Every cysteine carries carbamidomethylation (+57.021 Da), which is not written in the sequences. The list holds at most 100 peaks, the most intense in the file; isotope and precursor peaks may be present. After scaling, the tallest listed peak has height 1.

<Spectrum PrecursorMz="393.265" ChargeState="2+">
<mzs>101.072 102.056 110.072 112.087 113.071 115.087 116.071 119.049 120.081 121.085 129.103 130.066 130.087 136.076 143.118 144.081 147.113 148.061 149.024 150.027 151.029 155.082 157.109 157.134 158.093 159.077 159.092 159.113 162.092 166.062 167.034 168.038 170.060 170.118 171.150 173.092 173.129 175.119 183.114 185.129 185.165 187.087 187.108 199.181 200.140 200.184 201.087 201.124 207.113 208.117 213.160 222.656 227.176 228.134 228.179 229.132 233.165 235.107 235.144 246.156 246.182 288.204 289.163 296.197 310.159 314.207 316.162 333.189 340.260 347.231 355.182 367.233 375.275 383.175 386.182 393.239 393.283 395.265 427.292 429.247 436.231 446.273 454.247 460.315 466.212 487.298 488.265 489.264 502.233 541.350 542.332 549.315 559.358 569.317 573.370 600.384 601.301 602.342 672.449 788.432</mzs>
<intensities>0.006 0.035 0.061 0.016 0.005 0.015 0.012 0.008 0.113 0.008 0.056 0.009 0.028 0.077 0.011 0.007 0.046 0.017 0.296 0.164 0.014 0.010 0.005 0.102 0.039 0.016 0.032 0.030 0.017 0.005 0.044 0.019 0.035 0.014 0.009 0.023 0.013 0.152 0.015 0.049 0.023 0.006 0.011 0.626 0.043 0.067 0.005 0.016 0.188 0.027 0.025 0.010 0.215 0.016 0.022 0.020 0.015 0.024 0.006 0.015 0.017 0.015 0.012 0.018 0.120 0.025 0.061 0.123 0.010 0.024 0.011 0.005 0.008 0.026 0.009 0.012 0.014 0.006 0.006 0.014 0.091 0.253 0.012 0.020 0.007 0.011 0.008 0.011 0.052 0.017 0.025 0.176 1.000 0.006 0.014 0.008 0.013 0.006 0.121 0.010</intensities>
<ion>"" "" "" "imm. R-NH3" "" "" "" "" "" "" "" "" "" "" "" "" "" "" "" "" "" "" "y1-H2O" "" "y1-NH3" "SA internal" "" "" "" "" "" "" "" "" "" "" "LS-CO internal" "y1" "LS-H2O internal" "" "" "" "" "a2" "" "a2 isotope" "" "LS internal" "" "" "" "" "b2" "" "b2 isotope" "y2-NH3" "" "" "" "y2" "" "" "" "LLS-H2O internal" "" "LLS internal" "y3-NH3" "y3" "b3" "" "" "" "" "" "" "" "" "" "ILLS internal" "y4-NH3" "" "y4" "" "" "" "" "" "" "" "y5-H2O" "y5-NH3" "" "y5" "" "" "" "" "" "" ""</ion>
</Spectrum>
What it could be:
#1 LILLSAR | almost certain, 98%
Modifications: none
Share of listed intensity explained: 52%
Protein match: Uncharacterized protein (Tb11.01.1720, Q383T3)
Location: 45-51
Protein's organism: Trypanosoma brucei
Neutral mass: 784.515 Da

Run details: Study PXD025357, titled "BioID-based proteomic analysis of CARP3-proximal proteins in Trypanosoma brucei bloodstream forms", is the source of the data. This one is from Trypanosoma brucei. The sample: material: cells; time: bloodstream form. Proteolysis was carried out with trypsin. MS instrument: Q Exactive. Processing: isotope clusters collapsed and converted to charge 1; other peaks left as measured.